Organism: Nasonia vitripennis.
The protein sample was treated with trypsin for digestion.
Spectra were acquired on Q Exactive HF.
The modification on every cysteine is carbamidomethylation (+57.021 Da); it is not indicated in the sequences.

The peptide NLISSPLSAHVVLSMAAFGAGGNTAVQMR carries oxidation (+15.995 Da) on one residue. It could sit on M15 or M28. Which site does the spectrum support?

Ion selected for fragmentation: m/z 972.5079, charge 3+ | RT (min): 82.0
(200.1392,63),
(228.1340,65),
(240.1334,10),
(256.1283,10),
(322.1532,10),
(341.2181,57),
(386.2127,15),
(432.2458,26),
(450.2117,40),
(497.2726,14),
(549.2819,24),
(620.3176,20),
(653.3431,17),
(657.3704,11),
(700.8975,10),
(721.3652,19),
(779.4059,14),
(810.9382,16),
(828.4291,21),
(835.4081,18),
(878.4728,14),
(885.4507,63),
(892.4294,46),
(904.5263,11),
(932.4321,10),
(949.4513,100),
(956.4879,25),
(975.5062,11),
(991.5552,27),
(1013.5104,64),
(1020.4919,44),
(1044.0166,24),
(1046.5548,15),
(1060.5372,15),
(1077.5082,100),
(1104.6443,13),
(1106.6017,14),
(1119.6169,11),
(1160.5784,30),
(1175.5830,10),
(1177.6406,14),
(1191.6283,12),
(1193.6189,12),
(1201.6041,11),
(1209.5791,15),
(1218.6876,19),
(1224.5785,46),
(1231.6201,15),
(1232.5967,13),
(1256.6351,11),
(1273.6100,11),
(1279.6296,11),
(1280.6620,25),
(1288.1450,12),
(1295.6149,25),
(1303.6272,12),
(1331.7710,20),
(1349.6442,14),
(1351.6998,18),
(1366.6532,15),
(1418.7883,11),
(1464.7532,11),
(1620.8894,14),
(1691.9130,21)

The peptide is NLISSPLSAHVVLSMAAFGAGGNTAVQM(ox)R; the site is M28. Placement on M28 fits y8 at 892.4294, y9 at 949.4513 and y11 at 1077.5082; placement on M15 does not.

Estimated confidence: 90%
Peak assignments: 200.1392 = a2, 228.1340 = b2, 322.1532 = y2, 341.2181 = b3, 386.2127 = y3-CH4SO, 450.2117 = y3, 497.2726 = b5-H2O, 549.2819 = y4, 620.3176 = y5, 657.3704 = y6-CH4SO, 700.8975 = b14-H2O++, 721.3652 = y6, 810.9382 = b16++, 828.4291 = y8-CH4SO, 835.4081 = y7, 885.4507 = y9-CH4SO, 892.4294 = y8, 932.4321 = y9-NH3, 949.4513 = y9, 956.4879 = y10-CH4SO, 975.5062 = b20-NH3++, 1013.5104 = y11-CH4SO, 1020.4919 = y10, 1044.0166 = y21-NH3++, 1077.5082 = y11, 1119.6169 = b11, 1160.5784 = y12-CH4SO, 1218.6876 = b12, 1224.5785 = y12, 1231.6201 = y13-CH4SO, 1279.6296 = y26-NH3++, 1288.1450 = y26++, 1295.6149 = y13, 1331.7710 = b13, 1366.6532 = y14, 1418.7883 = b14, 1620.8894 = b16, 1691.9130 = b17